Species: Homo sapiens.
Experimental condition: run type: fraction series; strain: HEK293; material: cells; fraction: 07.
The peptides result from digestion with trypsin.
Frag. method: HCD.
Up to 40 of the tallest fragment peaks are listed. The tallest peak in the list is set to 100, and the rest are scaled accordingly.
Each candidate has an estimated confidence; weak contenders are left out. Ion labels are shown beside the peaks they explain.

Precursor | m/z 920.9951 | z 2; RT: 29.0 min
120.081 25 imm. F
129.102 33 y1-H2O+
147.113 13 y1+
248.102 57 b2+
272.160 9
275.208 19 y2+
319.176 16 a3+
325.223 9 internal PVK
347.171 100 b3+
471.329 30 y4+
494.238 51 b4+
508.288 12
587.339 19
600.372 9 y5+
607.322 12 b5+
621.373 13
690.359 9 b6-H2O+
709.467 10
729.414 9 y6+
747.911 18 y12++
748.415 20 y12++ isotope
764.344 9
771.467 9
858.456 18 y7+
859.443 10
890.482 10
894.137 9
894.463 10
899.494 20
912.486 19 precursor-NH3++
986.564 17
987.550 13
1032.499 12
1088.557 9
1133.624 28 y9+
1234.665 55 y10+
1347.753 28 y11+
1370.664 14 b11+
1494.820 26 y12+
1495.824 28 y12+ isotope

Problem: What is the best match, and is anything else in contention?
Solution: [+43.0058]-GFVFITFKEEEPVKK
Confidence in the match: 99%

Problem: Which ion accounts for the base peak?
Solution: Ion: b3+. m/z: 347.171. Corresponds to the first 3 residues (GFV), charge 1+.

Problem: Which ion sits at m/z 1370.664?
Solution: Assignment for m/z 1370.664: b11+, i.e. the first 11 residues (GFVFITFKEEE), charge 1+.

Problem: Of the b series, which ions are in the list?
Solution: b2, b3, b4, b5 and b11.